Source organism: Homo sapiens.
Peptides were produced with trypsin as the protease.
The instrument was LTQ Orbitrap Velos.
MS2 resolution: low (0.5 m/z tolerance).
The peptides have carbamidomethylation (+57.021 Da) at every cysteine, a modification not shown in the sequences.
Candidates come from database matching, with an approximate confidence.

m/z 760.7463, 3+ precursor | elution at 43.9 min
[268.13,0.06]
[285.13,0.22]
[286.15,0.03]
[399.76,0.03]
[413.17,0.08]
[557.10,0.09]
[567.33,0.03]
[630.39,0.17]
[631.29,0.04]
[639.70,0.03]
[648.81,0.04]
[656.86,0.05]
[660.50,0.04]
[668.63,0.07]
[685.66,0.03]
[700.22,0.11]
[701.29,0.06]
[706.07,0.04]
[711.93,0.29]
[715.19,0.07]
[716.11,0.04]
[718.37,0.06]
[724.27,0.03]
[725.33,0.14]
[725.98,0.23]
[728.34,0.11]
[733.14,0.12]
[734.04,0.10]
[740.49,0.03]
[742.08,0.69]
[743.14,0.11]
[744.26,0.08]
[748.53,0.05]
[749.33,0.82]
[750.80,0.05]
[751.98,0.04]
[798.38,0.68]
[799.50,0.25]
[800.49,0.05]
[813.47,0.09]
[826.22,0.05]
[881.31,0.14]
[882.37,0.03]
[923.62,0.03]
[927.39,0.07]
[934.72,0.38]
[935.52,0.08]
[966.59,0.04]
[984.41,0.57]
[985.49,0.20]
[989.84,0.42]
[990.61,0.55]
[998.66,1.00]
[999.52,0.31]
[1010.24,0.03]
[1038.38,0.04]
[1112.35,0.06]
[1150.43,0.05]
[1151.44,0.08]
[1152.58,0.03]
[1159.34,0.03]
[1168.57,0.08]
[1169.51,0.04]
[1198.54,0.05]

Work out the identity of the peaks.
630.39 y6; 798.38 y8 +PA; 399.76 y8^2; 927.39 y9 +E; 984.41 y10 +G; 557.10 y11^2 +K; 656.86 y13^2 +SL; 700.22 y14^2 +S; 813.47 y16^2 +LL; 934.72 y18^2 +NQ; 998.66 y19^2 +Q; 711.93 y20^3 +H; 285.13 b2 +FH; 413.17 b3 +Q; 881.31 b7; 1168.57 b10 +SSL; 648.81 b11^2 +K; 742.08 b13^2 +GE; 733.14 b13-H2O^2 or b13-NH3^2; 631.29 y6 13C; 799.50 y8 13C; 882.37 b7 13C; 985.49 y10 13C; 1169.51 b10 13C

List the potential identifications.
* FHQNQLLSSLKGEPAPALSSR | 0.99

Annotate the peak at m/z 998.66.
At m/z 998.66 the ion is y19^2, which denotes the last 19 residues (QNQLLSSLKGEPAPALSSR), charge 2+.

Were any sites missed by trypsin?
The number of missed sites is 1: after K11.

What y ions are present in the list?
y6, y8, y9, y10, y11, y13, y14, y16, y18, y19 and y20.

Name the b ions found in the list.
b2, b3, b7, b10, b11 and b13.